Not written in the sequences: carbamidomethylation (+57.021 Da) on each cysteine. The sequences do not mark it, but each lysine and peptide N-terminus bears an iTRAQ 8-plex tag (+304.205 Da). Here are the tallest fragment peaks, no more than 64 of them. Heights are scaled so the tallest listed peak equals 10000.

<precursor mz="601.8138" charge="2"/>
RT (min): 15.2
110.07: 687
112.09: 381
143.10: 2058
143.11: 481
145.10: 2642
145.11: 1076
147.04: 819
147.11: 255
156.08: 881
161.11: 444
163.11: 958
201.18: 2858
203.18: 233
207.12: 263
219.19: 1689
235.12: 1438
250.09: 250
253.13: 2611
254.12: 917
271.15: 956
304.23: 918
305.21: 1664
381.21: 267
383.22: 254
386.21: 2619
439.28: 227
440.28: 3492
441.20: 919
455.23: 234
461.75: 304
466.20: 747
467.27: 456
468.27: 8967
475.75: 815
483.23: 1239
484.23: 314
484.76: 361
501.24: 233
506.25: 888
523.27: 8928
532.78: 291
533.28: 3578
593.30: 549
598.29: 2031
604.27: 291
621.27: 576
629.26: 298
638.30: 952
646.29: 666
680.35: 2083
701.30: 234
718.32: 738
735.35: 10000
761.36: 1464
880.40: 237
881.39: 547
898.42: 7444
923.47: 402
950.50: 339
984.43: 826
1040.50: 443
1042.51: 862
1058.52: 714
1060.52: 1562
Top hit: YPDNRPH, 95%
Molecular formula: C46[13C]7H79N16[15N]O15
Calculated monoisotopic mass: 1201.6147 Da
Precursor neutral mass: 1201.613 Da
Peak identities:
* 110.07 = imm(H)
* 112.09 = imm(R-NH3)
* 156.08 = y1
* 235.12 = y2-H2O
* 253.13 = y2
* 271.15 = NR internal
* 440.28 = a1
* 468.27 = b1
* 475.75 = b5++
* 483.23 = PDNR internal
* 506.25 = y4-NH3
* 523.27 = y4
* 593.30 = prec-NH3++
* 621.27 = y5-NH3
* 638.30 = y5
* 680.35 = b3
* 718.32 = y6-NH3
* 735.35 = y6
* 950.50 = b5

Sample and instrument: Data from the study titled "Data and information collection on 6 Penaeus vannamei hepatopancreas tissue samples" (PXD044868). Taxonomy: Penaeus vannamei. Sample conditions: material: hepatopancreas; treatment: white spot syndrome virus infection; time: 12 h post infection. Proteins were digested with trypsin. The data come from Q Exactive HF.